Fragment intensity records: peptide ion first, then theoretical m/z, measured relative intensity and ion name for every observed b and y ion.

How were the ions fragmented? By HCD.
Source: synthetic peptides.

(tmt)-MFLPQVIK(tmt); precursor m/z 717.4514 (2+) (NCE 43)
361.211|100 = b1
376.276|53 = y1
407.273|1 = y5++
489.360|25 = y2
508.279|76 = b2
588.428|13 = y3
621.363|28 = b3
716.487|4 = y4
813.540|29 = y5
846.474|8 = b5
926.624|3 = y6
945.543|3 = b6
1073.692|1 = y7

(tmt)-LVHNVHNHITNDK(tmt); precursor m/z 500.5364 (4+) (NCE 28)
290.194|20 = b3++
303.176|1 = y3++
343.254|4 = b1
347.216|36 = b4++
353.700|8 = y4++
376.276|39 = y1
394.223|36 = b8+++
396.750|10 = b5++
410.242|3 = y5++
431.917|17 = b9+++
436.240|3 = y9+++
442.323|19 = b2
465.280|7 = b6++
465.600|24 = b10+++
474.255|6 = y10+++
478.772|3 = y6++
491.303|23 = y2
503.614|7 = b11+++
519.941|2 = y11+++
522.301|27 = b7++
535.793|7 = y7++
541.957|13 = b12+++
579.382|10 = b3
590.831|100 = b8++
604.323|23 = y8++
605.346|48 = y3
647.372|10 = b9++
653.857|7 = y9++
693.424|3 = b4
706.393|66 = y4
710.878|8 = y10++
792.493|5 = b5
819.477|5 = y5
1043.595|3 = b7

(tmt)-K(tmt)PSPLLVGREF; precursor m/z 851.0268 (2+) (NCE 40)
166.086|4 = y1
451.230|7 = y3
491.328|100 = b5++
547.871|68 = b6++
587.428|98 = b1
597.405|21 = b7++
625.915|9 = b8++
684.481|2 = b2
703.966|15 = b9++
720.404|9 = y6
768.487|3 = b10++
771.513|8 = b3
930.541|14 = y8
981.650|16 = b5
1017.573|6 = y9
1094.734|14 = b6
1114.625|92 = y10
1193.802|3 = b7
1250.824|5 = b8

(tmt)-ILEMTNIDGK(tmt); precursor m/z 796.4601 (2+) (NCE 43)
343.254|78 = b1
376.276|19 = y1
433.297|100 = y2
456.338|46 = b2
548.324|22 = y3
585.381|56 = b3
661.408|9 = y4
716.421|19 = b4
775.451|9 = y5
817.469|11 = b5
876.499|10 = y6
931.512|15 = b6
1007.539|4 = y7
1136.582|5 = y8
1159.623|9 = b8
1249.666|9 = y9

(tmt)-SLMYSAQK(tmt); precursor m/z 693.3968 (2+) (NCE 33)
317.202|67 = b1
376.276|75 = y1
430.286|78 = b2
504.334|36 = y2
561.327|100 = b3
575.371|43 = y3
662.403|88 = y4
724.390|64 = b4
811.422|44 = b5
825.467|84 = y5
882.459|31 = b6
956.507|71 = y6
1010.518|41 = b7
1069.591|39 = y7